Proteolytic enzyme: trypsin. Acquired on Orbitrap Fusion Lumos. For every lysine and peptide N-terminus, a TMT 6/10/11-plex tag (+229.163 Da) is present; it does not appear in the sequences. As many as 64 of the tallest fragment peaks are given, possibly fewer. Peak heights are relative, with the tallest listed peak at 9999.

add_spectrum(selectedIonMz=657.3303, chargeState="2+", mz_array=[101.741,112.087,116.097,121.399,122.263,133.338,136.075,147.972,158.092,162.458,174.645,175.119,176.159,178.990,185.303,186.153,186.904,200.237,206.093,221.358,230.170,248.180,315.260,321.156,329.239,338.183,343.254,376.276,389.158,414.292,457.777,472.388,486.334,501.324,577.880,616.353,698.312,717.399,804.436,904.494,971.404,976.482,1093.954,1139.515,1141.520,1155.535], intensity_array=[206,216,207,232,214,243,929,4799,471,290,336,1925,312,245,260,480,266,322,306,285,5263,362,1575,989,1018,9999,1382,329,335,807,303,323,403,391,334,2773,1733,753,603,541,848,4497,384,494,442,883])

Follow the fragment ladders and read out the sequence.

Precursor m/z 657.3303 at 2+ works out to 1312.646 Da neutral mass.

Reading from the C-terminal end, the y series starts at water plus a proton (19.018):
y1 175.119: +156.101 = R
y2 338.183: +163.064 = Y
y? 698.312: +360.129 = a stretch that the mass alone does not identify
y? 971.404: +273.092 = a gap, perhaps S + W
Delta (MH+ - last y): 342.25 = L/I with the terminal +229.16

We read the b series from the N-terminus, starting from a proton (1.007):
b1 343.254: +342.247 = L/I with the terminal +229.16
b2 414.292: +71.038 = A
b3 501.324: +87.032 = S
b4 616.353: +115.029 = D
b5 717.399: +101.046 = T
b6 804.436: +87.037 = S
b8 976.482: +172.046 = a gap, perhaps D + G
Step from the final b ion to the whole peptide (MH+ - H2O): 319.16 = a gap, perhaps R + Y

Result: LASDTS[172.046]YR, incomplete where a mass is shown. L = Leu or Ile.

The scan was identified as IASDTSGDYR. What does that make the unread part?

172.046: GD, 172.048 by calculation
Peptide mass: 1312.646 Da (calculated).

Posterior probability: 99%
Fragment matches: 112.087 = immonium R-NH3; 136.075 = immonium Y; 158.092 = y1-NH3; 175.119 = y1; 230.170 = intact tag; 315.260 = a1; 321.156 = y2-NH3; 338.183 = y2; 343.254 = b1; 414.292 = b2; 501.324 = b3; 616.353 = b4; 698.312 = y6; 717.399 = b5; 804.436 = b6; 971.404 = y9; 976.482 = b8